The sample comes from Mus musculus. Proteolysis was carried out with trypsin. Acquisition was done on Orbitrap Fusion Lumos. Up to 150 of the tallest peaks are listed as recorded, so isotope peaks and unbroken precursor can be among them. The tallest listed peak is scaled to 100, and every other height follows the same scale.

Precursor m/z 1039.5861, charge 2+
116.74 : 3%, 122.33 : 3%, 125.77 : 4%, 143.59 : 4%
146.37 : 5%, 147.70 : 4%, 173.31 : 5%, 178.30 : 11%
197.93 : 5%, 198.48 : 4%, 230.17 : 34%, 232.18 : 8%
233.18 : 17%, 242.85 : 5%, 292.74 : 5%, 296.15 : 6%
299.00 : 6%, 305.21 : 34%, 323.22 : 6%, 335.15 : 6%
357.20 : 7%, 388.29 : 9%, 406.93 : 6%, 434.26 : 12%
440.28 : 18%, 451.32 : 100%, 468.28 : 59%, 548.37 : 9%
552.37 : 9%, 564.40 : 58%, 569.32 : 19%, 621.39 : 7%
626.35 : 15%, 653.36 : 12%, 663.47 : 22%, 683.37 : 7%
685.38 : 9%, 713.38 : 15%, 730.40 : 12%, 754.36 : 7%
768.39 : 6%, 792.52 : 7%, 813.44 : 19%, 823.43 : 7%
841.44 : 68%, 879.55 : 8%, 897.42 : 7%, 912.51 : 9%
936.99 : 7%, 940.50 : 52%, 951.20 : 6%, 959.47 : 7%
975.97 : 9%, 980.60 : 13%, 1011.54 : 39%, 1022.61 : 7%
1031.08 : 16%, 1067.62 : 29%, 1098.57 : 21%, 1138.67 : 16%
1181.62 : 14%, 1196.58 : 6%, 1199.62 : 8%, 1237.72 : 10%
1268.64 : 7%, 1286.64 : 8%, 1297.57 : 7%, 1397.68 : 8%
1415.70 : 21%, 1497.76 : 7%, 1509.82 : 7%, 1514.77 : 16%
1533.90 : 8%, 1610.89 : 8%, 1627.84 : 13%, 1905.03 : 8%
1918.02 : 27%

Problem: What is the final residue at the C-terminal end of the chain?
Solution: Lysine [K].

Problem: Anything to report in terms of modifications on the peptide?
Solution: Yes. On the peptide: a TMTpro tag on the N-terminus and a TMTpro tag on K14.

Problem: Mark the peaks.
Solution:
305.21 cleaved tag
440.28 a1
451.32 y1
468.28 b1
564.40 y2
569.32 b2
626.35 b3
663.47 y3
685.38 a4
713.38 b4
792.52 y4
813.44 a5
823.43 b5-H2O
841.44 b5
879.55 y5
912.51 a6
940.50 b6
980.60 y6
1011.54 b7
1031.08 precursor-NH3^2
1067.62 y7
1098.57 b8
1138.67 y8
1181.62 b9-H2O
1199.62 b9
1268.64 b10-H2O
1286.64 b10
1397.68 b11-H2O
1415.70 b11
1514.77 b12
1610.89 y13
1627.84 b13

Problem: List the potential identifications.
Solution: (tmtpro)-YTGSQVASTSEVLK(tmtpro) [secure, 99%]

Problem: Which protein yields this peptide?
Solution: von Willebrand factor (Vwf, Q8CIZ8), residues 1349 to 1362.

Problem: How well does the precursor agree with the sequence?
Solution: Error in ppm: +1.2 (calculated m/z 1039.5849).

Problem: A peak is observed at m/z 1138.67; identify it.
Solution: It is y8 at m/z 1138.67: the last 8 residues (ASTSEVLK), charge 1+.